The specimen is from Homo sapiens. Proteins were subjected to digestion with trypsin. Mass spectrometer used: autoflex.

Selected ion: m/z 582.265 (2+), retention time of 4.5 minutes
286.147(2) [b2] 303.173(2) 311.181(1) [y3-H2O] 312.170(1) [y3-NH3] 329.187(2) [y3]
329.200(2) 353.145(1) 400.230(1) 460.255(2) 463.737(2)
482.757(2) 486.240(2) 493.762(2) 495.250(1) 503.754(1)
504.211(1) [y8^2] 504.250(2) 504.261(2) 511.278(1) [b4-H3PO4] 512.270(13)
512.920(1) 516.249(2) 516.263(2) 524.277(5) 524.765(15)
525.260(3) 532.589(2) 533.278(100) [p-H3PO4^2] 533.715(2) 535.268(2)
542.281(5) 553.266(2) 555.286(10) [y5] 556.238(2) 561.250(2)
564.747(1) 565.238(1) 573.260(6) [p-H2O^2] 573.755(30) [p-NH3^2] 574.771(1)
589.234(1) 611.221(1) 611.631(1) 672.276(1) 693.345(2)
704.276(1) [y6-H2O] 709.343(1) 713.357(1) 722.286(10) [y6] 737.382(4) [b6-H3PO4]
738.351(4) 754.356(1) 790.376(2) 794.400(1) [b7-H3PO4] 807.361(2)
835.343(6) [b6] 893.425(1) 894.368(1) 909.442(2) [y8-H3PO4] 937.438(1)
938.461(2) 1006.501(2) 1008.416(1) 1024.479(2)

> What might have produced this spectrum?
1) RERS(ph)PEGPR - 99%